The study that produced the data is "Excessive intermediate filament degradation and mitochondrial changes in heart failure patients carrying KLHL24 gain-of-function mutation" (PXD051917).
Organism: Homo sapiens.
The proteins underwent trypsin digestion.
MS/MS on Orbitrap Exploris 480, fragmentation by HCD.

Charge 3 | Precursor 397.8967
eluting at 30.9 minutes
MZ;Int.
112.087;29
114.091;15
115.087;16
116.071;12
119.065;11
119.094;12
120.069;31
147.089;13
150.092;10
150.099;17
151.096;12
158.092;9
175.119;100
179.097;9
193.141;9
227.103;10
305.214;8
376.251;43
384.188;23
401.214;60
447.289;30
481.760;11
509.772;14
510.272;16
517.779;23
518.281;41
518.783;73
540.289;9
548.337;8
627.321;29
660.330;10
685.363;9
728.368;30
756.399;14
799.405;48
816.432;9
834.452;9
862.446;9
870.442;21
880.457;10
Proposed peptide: [TMTpro]-AATSRPER [0.99]
Theoretical neutral mass: 1190.6692 Da; Mass error: -0.8 ppm; Protein's organism: Homo sapiens; Observed mass: 1190.668 Da
Marked peaks:
  112.087 imm(R-NH3)
  158.092 y1-NH3
  175.119 y1
  227.103 internal PE
  305.214 tag ion
  376.251 b1
  384.188 y3-NH3
  401.214 y3
  447.289 b2
  540.289 y4-NH3
  548.337 b3
  627.321 y5-NH3
  728.368 y6-NH3
  799.405 y7-NH3
  816.432 y7